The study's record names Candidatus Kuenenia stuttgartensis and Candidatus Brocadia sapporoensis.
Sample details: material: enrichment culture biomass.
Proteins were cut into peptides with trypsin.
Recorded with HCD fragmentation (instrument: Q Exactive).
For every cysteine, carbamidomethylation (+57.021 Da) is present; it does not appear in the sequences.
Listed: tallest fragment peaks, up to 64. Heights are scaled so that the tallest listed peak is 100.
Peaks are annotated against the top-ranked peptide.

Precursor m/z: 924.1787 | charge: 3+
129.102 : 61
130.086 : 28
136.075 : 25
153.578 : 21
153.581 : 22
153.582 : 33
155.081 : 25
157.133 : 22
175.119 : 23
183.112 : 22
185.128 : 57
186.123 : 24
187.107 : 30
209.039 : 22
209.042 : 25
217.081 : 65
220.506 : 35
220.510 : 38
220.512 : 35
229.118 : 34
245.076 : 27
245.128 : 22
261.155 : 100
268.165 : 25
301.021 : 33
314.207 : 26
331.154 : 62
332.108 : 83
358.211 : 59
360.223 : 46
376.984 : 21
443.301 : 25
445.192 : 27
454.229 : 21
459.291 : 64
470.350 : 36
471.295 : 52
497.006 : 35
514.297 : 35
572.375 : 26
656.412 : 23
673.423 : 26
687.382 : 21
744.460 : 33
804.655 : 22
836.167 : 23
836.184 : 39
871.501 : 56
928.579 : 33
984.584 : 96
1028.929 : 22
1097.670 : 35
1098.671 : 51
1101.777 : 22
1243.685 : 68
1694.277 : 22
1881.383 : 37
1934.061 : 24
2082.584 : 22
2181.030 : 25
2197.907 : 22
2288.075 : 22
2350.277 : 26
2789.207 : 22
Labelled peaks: 261.16 y2 +NK, 360.22 y3 +V, 459.29 y4 +V, 572.38 y5 +L, 673.42 y6 +T, 744.46 y7 +A, 928.58 y9 +AL, 1243.69 y12 +EGE, 185.13 b2 +IA, 514.30 b6, 871.50 b9 +PFL, 984.58 b10 +I, 1097.67 b11 +I, 129.10 y1-H2O, 130.09 y1-NH3, 157.13 a2, 314.21 IIS internal, 332.11 SED internal, 358.21 PFL internal, 445.19 ISED internal, 471.30 PFLI internal
Call: IAGSGKPFLIISEDVEGEALATLVVNK, probability 99%
Mods: none; Elemental formula: C125H208N30O40; Monoisotopic mass: 2769.5164 Da; Precursor error: -0.8 ppm; Backbone bonds with an ion: 13 of 26; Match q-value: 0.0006; Protein match: Chaperonin GroEL (groEL, Q1PY41); Position in protein: 240-266; Organism: Kuenenia stuttgartiensis; Precursor neutral mass: 2769.514 Da